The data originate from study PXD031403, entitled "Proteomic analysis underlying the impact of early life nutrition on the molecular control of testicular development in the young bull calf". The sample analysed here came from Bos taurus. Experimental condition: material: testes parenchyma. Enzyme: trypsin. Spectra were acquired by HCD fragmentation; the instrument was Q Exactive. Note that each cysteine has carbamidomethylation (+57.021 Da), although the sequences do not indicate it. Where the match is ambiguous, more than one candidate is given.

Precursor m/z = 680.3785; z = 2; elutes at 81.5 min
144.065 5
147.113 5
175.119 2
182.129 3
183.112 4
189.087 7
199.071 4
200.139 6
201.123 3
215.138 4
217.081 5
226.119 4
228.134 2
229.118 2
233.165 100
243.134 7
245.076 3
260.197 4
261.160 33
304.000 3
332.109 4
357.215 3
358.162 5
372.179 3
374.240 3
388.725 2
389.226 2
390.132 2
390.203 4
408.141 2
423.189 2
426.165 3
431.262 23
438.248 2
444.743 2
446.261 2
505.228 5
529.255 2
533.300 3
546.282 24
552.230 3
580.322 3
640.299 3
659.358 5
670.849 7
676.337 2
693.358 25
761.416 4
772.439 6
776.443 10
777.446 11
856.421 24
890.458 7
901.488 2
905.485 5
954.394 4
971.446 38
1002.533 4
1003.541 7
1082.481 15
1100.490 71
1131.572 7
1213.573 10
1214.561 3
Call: ATALLEEVATSVR
Chance of being right: 90%
Modified residues: none | Formula: C58H102N16O21 | Calculated mass: 1358.7405 Da | Precursor error: +1.4 ppm | Intensity explained: 5% | Backbone bonds with an ion: 5 of 12 | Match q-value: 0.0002 | From protein: Nesprin-3 (SYNE3, A0AAA9SDZ4) | Organism: Bos taurus | Stretches of unproven order: A1-L4, E7-V8, A9-V12
Peak annotations: {"175.119": "y(1)", "226.119": "b(3)-H2O", "357.215": "b(4)", "533.300": "y(5)", "761.416": "y(7)", "890.458": "y(8)", "1003.541": "y(9)"}
Probable second peptide in the scan: FLEDYFDGNLK/2 at m/z 680.82, with y(1) 147.113, y(2) 260.197, b(2) 261.160, y(3) 374.240, b(3) 390.203, y(4) 431.262, b(4) 505.228, y(6) 693.358, y(7) 856.421, y(8) 971.446, y(9) 1100.490, y(10) 1213.573